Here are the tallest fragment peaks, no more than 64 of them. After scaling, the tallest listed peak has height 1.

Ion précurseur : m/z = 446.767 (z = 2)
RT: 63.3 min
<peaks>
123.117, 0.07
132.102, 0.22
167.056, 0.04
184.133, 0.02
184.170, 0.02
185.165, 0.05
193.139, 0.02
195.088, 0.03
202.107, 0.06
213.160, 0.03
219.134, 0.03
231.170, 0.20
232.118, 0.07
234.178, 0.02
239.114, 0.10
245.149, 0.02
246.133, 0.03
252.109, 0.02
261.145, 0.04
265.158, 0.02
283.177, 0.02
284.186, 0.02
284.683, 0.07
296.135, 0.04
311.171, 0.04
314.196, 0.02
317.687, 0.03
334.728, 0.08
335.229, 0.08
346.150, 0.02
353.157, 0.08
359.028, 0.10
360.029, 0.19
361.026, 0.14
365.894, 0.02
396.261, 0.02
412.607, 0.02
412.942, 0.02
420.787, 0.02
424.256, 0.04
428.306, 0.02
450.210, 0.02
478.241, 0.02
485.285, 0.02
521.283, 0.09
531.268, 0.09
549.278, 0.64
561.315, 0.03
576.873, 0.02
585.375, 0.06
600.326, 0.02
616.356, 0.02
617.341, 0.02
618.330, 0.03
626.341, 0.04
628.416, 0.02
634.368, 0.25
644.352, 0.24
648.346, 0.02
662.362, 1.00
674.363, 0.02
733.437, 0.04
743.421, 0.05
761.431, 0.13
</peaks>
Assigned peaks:
mz,ion
132.10,y1
231.17,y2
239.11,b2
296.14,b3
353.16,b4
450.21,b5
549.28,b6
662.36,b7
761.43,b8
213.16,y2-H2O
531.27,b6-H2O
644.35,b7-H2O
743.42,b8-H2O
521.28,a6
634.37,a7
733.44,a8
195.09,internal HG
252.11,internal HGG
311.17,internal GGPV
Best candidate: THGGPVLVI, near certain
Modified residues: none
Formula: C41H69N11O11
Matched intensity: 65%
Backbone bonds with an ion: 7 of 8
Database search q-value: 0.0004
Protein match: Macrophage colony-stimulating factor 1 receptor (CSF1R, P07333)
Residues: 654-662
Taxon: Homo sapiens
Neutral mass: 891.519 Da
Order not shown by the fragments: T1-H2

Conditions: The sample derives from Homo sapiens. The sample: extract: HLA-I bound peptides (immunoprecipitation). Proteolytic digestion was not part of the sample preparation. MS2 spectra: HCD, acquired on Orbitrap Fusion Lumos.